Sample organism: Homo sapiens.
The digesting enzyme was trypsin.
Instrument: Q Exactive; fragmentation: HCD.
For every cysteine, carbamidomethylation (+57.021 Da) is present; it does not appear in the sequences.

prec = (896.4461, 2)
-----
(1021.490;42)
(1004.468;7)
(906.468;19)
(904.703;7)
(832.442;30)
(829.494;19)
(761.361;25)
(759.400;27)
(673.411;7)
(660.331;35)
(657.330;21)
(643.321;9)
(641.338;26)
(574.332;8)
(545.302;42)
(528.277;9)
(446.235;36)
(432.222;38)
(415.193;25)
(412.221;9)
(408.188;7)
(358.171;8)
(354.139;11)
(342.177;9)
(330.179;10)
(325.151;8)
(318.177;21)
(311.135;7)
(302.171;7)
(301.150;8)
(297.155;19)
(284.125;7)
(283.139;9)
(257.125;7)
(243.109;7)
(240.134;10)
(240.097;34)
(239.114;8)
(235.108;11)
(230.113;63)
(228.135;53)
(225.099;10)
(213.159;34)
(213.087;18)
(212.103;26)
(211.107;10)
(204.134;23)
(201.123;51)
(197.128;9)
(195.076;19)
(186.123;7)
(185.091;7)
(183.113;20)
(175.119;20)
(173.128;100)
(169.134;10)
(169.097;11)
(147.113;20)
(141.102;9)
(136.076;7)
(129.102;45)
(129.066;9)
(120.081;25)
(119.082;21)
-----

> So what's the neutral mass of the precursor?
From (m/z − 1.00728) × 2 we get 1790.878 Da.

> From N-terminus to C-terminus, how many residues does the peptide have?
16 residues long.

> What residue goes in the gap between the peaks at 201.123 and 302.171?
Observed 101.048, residue mass 101.048, matched to threonine (T).

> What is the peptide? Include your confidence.
SITQQNVDFVDLNNGK (almost certain)

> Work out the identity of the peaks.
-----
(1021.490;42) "y9"
(1004.468;7) "y9-17"
(906.468;19) "y8"
(904.703;7) "unknown"
(832.442;30) "unknown"
(829.494;19) "unknown"
(761.361;25) "unknown"
(759.400;27) "y7"
(673.411;7) "unknown"
(660.331;35) "y6"
(657.330;21) "unknown"
(643.321;9) "unknown"
(641.338;26) "unknown"
(574.332;8) "unknown"
(545.302;42) "y5"
(528.277;9) "y5-17"
(446.235;36) "unknown"
(432.222;38) "y4"
(415.193;25) "y4-17"
(412.221;9) "b4-18"
(408.188;7) "unknown"
(358.171;8) "internal-TQQ"
(354.139;11) "unknown"
(342.177;9) "internal-QNV"
(330.179;10) "unknown"
(325.151;8) "unknown"
(318.177;21) "y3"
(311.135;7) "unknown"
(302.171;7) "b3"
(301.150;8) "y3-17"
(297.155;19) "unknown"
(284.125;7) "unknown"
(283.139;9) "unknown"
(257.125;7) "internal-QQ"
(243.109;7) "internal-QN"
(240.134;10) "unknown"
(240.097;34) "unknown"
(239.114;8) "unknown"
(235.108;11) "unknown"
(230.113;63) "internal-TQ"
(228.135;53) "internal-LN"
(225.099;10) "unknown"
(213.159;34) "unknown"
(213.087;18) "unknown"
(212.103;26) "internal-TQ-18"
(211.107;10) "unknown"
(204.134;23) "y2"
(201.123;51) "b2"
(197.128;9) "unknown"
(195.076;19) "unknown"
(186.123;7) "y2-18"
(185.091;7) "unknown"
(183.113;20) "b2-18"
(175.119;20) "unknown"
(173.128;100) "a2"
(169.134;10) "unknown"
(169.097;11) "unknown"
(147.113;20) "y1"
(141.102;9) "unknown"
(136.076;7) "unknown"
(129.102;45) "y1-18"
(129.066;9) "unknown"
(120.081;25) "Imm-F"
(119.082;21) "unknown"
-----